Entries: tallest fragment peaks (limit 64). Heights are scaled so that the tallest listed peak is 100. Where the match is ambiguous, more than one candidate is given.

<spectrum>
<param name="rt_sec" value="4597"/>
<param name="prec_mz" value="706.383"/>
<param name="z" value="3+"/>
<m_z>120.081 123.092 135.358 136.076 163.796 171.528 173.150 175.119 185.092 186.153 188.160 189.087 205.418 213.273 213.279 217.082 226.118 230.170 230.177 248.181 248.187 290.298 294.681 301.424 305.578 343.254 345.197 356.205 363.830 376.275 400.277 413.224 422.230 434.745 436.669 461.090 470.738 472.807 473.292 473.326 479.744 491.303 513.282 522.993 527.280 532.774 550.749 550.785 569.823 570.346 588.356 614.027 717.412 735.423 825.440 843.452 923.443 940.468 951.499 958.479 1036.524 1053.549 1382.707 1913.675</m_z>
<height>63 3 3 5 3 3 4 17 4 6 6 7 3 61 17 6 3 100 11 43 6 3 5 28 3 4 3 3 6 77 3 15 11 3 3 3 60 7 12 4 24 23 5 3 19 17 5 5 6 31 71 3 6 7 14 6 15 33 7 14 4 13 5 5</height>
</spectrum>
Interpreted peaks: no ion series assigned
ID: no reliable match
Neutral mass: 2116.127 Da

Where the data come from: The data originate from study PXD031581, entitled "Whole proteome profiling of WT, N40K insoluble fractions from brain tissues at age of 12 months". Species sampled: Mus musculus. Recorded for this sample: run type: fraction series; material: hippocampus; time: 12 months of age; extract: RIPA-insoluble fraction (8 M urea, 2% SDS); tmt mix: wild type and N40K transgenic; fraction: 30. Digest: trypsin. Spectra were acquired by HCD fragmentation; the instrument was Q Exactive HF.